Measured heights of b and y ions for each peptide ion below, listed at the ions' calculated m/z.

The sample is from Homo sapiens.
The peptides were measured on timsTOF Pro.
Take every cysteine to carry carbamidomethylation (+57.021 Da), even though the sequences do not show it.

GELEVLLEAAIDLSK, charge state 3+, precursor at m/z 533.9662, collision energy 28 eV
462.256 | 657 <y4>,
528.266 | 999 <b5>,
575.340 | 622 <y5>,
641.350 | 587 <b6>,
646.377 | 189 <y6>,
717.414 | 678 <y7>,
754.435 | 510 <b7>,
846.457 | 412 <y8>

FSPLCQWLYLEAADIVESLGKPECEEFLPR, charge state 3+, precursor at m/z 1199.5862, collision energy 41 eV
445.245 | 827 <b4>,
605.275 | 648 <b5>,
661.367 | 671 <y5>,
733.334 | 999 <b6>,
919.413 | 195 <b7>,
1032.497 | 726 <b8>,
1080.536 | 468 <y19^2+>,
1201.599 | 851 <y21^2+>,
1283.131 | 929 <y22^2+>,
1339.673 | 180 <y23^2+>

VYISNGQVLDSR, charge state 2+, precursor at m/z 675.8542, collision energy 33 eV
262.151 | 407 <y2>,
263.139 | 999 <b2>,
376.223 | 715 <b3>,
463.255 | 438 <b4>,
490.262 | 622 <y4>,
589.330 | 453 <y5>,
717.389 | 177 <y6>,
774.410 | 776 <y7>,
1089.557 | 85 <b10>

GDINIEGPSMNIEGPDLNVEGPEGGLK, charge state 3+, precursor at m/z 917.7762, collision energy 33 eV
286.140 | 543 <b3>,
374.240 | 494 <y4>,
400.183 | 445 <b4>,
500.259 | 730 <y10^2+>,
513.267 | 478 <b5>,
600.335 | 318 <y6>,
614.314 | 653 <y12^2+>,
642.309 | 648 <b6>,
657.357 | 538 <y7>,
662.841 | 500 <y13^2+>,
691.352 | 895 <y14^2+>,
699.331 | 494 <b7>,
755.873 | 555 <y15^2+>,
786.399 | 664 <y8>,
796.384 | 165 <b8>,
812.415 | 401 <y16^2+>,
883.416 | 258 <b9>,
885.468 | 467 <y9>,
999.511 | 379 <y10>,
1014.456 | 362 <b10>,
1026.999 | 609 <y20^2+>,
1055.510 | 999 <y21^2+>,
1120.031 | 626 <y22^2+>,
1128.499 | 71 <b11>,
1241.583 | 115 <b12>,
1324.674 | 203 <y13>,
1370.626 | 252 <b13>,
1381.696 | 225 <y14>

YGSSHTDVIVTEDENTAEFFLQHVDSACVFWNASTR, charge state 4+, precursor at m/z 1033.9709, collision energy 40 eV
363.199 | 404 <y3>,
530.259 | 462 <b10^2+>,
548.279 | 440 <y5>,
570.766 | 404 <y9^2+>,
702.818 | 604 <b13^2+>,
734.358 | 488 <y6>,
825.378 | 431 <y14^2+>,
847.358 | 218 <b8>,
874.884 | 93 <b16^2+>,
881.426 | 546 <y7>,
960.442 | 271 <b9>,
974.924 | 466 <b18^2+>,
980.495 | 369 <y8>,
1059.510 | 311 <b10>,
1121.992 | 999 <b20^2+>,
1160.558 | 284 <b11>,
1300.603 | 222 <y22^2+>,
1365.124 | 302 <y23^2+>,
1577.191 | 298 <b28^2+>

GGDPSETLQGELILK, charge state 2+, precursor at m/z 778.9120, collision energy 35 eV
260.197 | 981 <y2>,
327.130 | 527 <b4>,
373.281 | 754 <y3>,
543.205 | 999 <b6>,
672.429 | 545 <y6>,
757.336 | 917 <b8>,
800.488 | 799 <y7>,
913.572 | 272 <y8>,
1014.619 | 390 <y9>,
1143.662 | 563 <y10>,
1184.543 | 572 <b12>

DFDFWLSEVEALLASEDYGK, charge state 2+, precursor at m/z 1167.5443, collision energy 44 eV
263.103 | 999 <b2>,
378.130 | 473 <b3>,
482.225 | 749 <y4>,
525.198 | 776 <b4>,
611.267 | 408 <y5>,
698.299 | 762 <y6>,
711.277 | 270 <b5>,
769.336 | 670 <y7>,
824.361 | 473 <b6>,
882.420 | 815 <y8>,
911.393 | 177 <b7>,
995.504 | 59 <y9>,
1040.436 | 368 <b8>,
1066.542 | 394 <y10>,
1139.504 | 263 <b9>,
1195.584 | 191 <y11>,
1268.547 | 355 <b10>,
1423.695 | 158 <y13>,
1510.727 | 276 <y14>,
1623.811 | 270 <y15>

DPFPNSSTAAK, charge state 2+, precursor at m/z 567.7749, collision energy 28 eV
213.087 | 999 <b2>,
477.267 | 443 <y5>,
564.299 | 331 <y6>,
678.342 | 357 <y7>,
745.315 | 211 <b7>,
775.394 | 573 <y8>,
917.400 | 65 <b9>,
922.463 | 177 <y9>,
988.437 | 310 <b10>

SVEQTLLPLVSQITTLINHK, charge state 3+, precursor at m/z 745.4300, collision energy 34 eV
187.108 | 792 <b2>,
316.150 | 377 <b3>,
398.215 | 469 <y3>,
444.209 | 500 <b4>,
511.299 | 876 <y4>,
545.257 | 476 <b5>,
624.383 | 792 <y5>,
627.364 | 622 <y11^2+>,
658.341 | 315 <b6>,
725.430 | 876 <y6>,
732.433 | 845 <y13^2+>,
771.425 | 238 <b7>,
826.478 | 538 <y7>,
845.517 | 999 <y15^2+>,
868.477 | 338 <b8>,
896.041 | 461 <y16^2+>,
939.562 | 722 <y8>,
960.070 | 446 <y17^2+>,
1024.591 | 246 <y18^2+>,
1067.621 | 484 <y9>,
1154.653 | 692 <y10>

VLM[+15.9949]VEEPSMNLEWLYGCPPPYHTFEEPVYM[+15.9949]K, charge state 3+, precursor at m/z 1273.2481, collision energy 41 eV
457.212 | 462 <y3>,
459.264 | 999 <b4>,
588.306 | 905 <b5>,
717.349 | 858 <b6>,
782.375 | 952 <y6>,
984.437 | 867 <y16^2+>,
1681.266 | 575 <b28^2+>

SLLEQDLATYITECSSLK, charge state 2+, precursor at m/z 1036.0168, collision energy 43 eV
314.207 | 701 <b3>,
347.229 | 798 <y3>,
434.261 | 370 <y4>,
443.250 | 580 <b4>,
571.309 | 999 <b5>,
594.292 | 935 <y5>,
686.336 | 459 <b6>,
723.334 | 451 <y6>,
799.420 | 540 <b7>,
824.382 | 580 <y7>,
870.457 | 733 <b8>,
937.466 | 669 <y8>,
971.504 | 443 <b9>,
1201.577 | 89 <y10>,
1272.614 | 395 <y11>,
1500.725 | 306 <y13>,
1628.784 | 161 <y14>

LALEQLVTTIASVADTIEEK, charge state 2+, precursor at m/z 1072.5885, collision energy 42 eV
276.155 | 554 <y2>,
405.198 | 299 <y3>,
427.255 | 999 <b4>,
518.282 | 560 <y4>,
555.314 | 496 <b5>,
619.330 | 280 <y5>,
668.398 | 967 <b6>,
734.357 | 630 <y6>,
767.466 | 757 <b7>,
805.394 | 598 <y7>,
868.514 | 274 <b8>,
904.462 | 146 <y8>,
969.562 | 223 <b9>,
991.494 | 414 <y9>,
1062.531 | 579 <y10>,
1082.646 | 337 <b10>,
1153.683 | 280 <b11>,
1175.615 | 490 <y11>,
1276.663 | 388 <y12>,
1339.783 | 293 <b13>,
1377.711 | 235 <y13>,
1476.779 | 210 <y14>,
1525.847 | 223 <b15>,
1589.863 | 267 <y15>

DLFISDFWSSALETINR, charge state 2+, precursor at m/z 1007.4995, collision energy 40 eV
376.187 | 963 <b3>,
503.294 | 794 <y4>,
632.336 | 856 <y5>,
838.398 | 223 <b7>,
903.489 | 999 <y8>,
990.521 | 312 <y9>

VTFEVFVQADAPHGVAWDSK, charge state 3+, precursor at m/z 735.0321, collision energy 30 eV
234.145 | 463 <y2>,
348.192 | 586 <b3>,
450.222 | 804 <y8^2+>,
477.234 | 597 <b4>,
534.267 | 647 <y10^2+>,
535.251 | 592 <y4>,
576.303 | 899 <b5>,
591.781 | 798 <y11^2+>,
606.288 | 536 <y5>,
627.299 | 642 <y12^2+>,
691.328 | 742 <y13^2+>,
705.357 | 329 <y6>,
723.371 | 681 <b6>,
740.863 | 474 <y14^2+>,
762.378 | 251 <y7>,
814.397 | 999 <y15^2+>,
822.440 | 754 <b7>,
863.931 | 569 <y16^2+>,
928.452 | 653 <y17^2+>,
996.490 | 117 <y9>,
1001.987 | 653 <y18^2+>,
1052.510 | 285 <y19^2+>,
1182.554 | 407 <y11>,
1253.591 | 195 <y12>